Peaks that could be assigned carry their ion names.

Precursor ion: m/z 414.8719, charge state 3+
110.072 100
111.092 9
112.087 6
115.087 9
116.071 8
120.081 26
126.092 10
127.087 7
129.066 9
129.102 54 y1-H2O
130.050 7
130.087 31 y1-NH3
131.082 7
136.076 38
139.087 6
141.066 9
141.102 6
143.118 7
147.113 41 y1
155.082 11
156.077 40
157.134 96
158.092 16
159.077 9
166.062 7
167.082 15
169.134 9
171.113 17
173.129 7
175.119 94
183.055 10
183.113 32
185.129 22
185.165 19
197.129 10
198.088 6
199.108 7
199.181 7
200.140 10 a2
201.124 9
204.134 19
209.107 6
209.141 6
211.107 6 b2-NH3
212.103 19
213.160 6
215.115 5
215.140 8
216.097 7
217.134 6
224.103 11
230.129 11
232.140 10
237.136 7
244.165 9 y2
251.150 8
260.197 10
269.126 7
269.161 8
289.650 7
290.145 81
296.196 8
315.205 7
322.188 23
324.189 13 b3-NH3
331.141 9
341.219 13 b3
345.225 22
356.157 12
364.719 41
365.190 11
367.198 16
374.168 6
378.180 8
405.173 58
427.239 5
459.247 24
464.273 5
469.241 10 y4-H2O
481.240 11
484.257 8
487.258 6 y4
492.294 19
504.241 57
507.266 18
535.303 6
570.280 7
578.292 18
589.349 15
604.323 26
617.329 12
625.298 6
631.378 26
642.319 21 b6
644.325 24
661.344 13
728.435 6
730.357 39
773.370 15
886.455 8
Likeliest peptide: LNLDADNENPK
How sure: 0.70
Other possibilities: NNHEASPFIGR selected as M+1 [0.05]
More than one sequence is compatible with the scan.
Precursor neutral mass: 1241.594 Da

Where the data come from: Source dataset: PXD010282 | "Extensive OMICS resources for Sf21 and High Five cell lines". Organisms in this study: Spodoptera frugiperda and Trichoplusia ni. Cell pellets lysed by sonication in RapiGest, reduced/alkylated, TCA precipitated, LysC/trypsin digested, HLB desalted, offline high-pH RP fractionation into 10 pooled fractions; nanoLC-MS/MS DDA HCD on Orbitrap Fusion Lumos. Sample conditions: strain: Sf21; material: cells; extract: tryptic peptides, high pH reversed-phase prefractionated; method: MaxQuant Andromeda peak list, HCD FTMS. Proteins were proteolysed with trypsin. Fragment m/z values are singly charged equivalents where a charge could be assigned, and as recorded otherwise.